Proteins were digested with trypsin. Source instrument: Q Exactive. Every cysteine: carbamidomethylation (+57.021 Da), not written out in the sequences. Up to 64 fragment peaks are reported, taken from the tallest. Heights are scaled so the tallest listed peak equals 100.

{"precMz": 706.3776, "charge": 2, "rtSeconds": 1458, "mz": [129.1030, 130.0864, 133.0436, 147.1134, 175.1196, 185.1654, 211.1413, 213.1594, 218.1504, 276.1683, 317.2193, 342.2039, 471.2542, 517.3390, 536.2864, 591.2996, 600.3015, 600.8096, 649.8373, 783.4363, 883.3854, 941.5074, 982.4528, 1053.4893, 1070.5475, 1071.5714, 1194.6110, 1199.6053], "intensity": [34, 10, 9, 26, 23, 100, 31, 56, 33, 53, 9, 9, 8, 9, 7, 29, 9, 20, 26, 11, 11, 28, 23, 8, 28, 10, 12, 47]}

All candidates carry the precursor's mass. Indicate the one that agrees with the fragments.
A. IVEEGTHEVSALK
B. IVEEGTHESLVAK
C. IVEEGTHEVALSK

IVEEGTHESLVAK, option B.

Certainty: confident, 99%
Ion assignments: y1 +K at 147.1134; y2 +A at 218.1504; y3 +V at 317.2193; y5 +SL at 517.3390; y7 +HE at 783.4363; y9 +GT at 941.5074; y10 +E at 1070.5475; y11 +E at 1199.6053; y11++ at 600.3015; y12++ +V at 649.8373; b2 +IV at 213.1594; b3 +E at 342.2039; b4 +E at 471.2542; b9 at 982.4528; b11 +LV at 1194.6110; y1-H2O at 129.1030; y1-NH3 at 130.0864; y11-H2O++ at 591.2996; a2 at 185.1654